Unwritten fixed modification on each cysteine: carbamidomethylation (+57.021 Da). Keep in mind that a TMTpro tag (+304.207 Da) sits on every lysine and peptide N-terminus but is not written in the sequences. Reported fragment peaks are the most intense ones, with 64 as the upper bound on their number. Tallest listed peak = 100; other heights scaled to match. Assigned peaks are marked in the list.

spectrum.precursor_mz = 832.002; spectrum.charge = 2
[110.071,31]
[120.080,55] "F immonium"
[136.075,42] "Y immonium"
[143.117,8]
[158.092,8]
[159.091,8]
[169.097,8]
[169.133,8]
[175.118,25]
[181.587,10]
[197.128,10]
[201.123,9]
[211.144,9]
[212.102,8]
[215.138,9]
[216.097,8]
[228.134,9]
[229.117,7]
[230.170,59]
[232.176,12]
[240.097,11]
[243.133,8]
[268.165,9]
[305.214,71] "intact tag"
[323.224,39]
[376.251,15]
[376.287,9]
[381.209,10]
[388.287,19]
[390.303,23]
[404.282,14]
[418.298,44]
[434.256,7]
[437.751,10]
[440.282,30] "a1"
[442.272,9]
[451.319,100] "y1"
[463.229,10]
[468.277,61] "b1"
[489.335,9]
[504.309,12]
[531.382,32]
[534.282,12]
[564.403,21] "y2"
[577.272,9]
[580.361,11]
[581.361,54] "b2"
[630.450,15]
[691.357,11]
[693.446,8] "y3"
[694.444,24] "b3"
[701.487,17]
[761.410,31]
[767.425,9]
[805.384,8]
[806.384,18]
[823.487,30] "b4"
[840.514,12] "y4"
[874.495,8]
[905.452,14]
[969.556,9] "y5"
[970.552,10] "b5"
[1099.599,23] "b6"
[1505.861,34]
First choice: YLIEFELK
How sure: 0.99
PTMs: only the fixed ones
Intensity explained: 43%
Protein's organism: Mus musculus
Neutral mass: 1661.989 Da
Order not fixed by the main ion series: none

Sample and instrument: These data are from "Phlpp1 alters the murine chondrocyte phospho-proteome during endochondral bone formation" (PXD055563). Sample origin: Mus musculus. For digestion, trypsin was used. Data were collected on Orbitrap Fusion Lumos.